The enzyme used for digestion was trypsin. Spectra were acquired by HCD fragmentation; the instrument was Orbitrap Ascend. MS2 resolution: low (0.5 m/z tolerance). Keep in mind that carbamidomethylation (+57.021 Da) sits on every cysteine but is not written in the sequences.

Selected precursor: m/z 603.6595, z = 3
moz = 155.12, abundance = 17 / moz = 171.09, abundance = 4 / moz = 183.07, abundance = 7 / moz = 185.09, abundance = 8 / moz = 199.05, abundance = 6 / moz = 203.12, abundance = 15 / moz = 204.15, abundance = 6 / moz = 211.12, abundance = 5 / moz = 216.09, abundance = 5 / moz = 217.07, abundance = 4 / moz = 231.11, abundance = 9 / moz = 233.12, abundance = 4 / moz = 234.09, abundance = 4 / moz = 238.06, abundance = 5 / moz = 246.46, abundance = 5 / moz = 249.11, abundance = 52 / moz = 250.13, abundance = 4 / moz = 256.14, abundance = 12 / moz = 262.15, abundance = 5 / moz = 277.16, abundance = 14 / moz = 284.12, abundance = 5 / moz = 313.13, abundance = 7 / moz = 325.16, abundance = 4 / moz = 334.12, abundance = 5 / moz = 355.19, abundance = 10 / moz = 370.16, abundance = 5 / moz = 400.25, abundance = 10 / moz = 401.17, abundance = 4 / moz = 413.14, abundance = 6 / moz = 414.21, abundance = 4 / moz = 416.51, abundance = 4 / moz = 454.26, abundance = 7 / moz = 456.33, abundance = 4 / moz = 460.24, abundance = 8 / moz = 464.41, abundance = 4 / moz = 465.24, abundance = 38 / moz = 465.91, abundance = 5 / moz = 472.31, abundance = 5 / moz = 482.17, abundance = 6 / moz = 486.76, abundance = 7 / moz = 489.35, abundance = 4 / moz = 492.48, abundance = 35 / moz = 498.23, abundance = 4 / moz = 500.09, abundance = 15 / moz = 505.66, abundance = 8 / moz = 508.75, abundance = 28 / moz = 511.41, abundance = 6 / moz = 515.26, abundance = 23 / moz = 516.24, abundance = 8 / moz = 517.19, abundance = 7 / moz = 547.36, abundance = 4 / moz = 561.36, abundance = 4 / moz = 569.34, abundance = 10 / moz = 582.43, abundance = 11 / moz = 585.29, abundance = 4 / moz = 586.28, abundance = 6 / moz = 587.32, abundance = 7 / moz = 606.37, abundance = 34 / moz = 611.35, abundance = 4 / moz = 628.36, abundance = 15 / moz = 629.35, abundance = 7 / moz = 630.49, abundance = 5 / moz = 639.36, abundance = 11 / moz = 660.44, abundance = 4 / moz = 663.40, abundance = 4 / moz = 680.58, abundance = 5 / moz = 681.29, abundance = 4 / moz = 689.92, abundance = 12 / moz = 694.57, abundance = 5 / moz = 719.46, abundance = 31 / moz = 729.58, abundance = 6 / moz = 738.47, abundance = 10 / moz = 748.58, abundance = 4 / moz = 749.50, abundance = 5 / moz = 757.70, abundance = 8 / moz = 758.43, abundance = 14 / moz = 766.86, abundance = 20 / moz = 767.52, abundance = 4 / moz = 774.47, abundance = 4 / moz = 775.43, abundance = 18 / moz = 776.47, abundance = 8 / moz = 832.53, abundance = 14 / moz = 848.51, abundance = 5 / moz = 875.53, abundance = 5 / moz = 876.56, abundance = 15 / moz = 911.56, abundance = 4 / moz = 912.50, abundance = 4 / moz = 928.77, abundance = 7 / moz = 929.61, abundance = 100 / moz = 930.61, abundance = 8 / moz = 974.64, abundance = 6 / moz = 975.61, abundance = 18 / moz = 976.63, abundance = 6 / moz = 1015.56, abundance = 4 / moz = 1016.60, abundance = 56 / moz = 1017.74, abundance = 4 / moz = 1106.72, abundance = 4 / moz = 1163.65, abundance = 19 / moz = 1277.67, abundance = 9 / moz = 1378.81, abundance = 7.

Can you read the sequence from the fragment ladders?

Taking the precursor at m/z 603.6595 with its charge of 3+, we get a neutral mass of 1807.957 Da.

From a start of water plus a proton (19.018), the y ions read from the C-terminal end:
y? 185.09: +166.07 = an unread stretch
y? 256.14: +71.05 = A
y? 355.19: +99.05 = V
y? 492.48: +137.29 = H
y? 606.37: +113.89 = N
y? 719.46: +113.09 = L/I
y? 832.53: +113.07 = L/I
y? 929.61: +97.08 = P
y? 1016.60: +86.99 = S
y? 1163.65: +147.05 = F
y? 1277.67: +114.02 = N
y? 1378.81: +101.14 = T
Last y ion to whole peptide (MH+): 430.15 = an unread stretch

b ladder, read from the N-terminal end, beginning with a proton (1.007):
b2 277.16: +276.15 = a gap that could be E + F, or E + M(+15.99), or L/I + Y
b3 334.12: +56.96 = G

Between the cleavages of b 334.12 and y 1378.81, by the precursor mass: 97.04 = P

Partial sequence: [gap 276.15]GPTNFSPLLNHVA[gap 166.07]. Any L could be I.

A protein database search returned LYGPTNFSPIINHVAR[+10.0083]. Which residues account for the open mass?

Gap 276.15 -> LY (276.147)
Gap 166.07 -> R[+10.0083] (166.109)
Whole peptide: calculated 1807.961 Da, measured 1807.957.

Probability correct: 99%
Peak labels: 185.09 = y_1; 249.11 = a_2; 256.14 = y_2; 277.16 = b_2; 334.12 = b_3; 355.19 = y_3; 460.24 = y_12^3; 465.24 = y_8^2; 489.35 = b_9^2; 492.48 = y_4; 508.75 = y_9^2; 515.26 = b_5-NH3; 516.24 = b_5-NH3 M+1; 582.43 = y_10^2; 606.37 = y_5; 628.36 = b_6-H2O; 639.36 = y_11^2; 689.92 = y_12^2; 719.46 = y_6; 738.47 = y_13^2; 766.86 = y_14^2; 775.43 = b_7-H2O; 832.53 = y_7; 848.51 = y_15^2; 929.61 = y_8; 930.61 = y_8 M+1; 1016.60 = y_9; 1017.74 = y_9 M+1; 1163.65 = y_10; 1277.67 = y_11; 1378.81 = y_12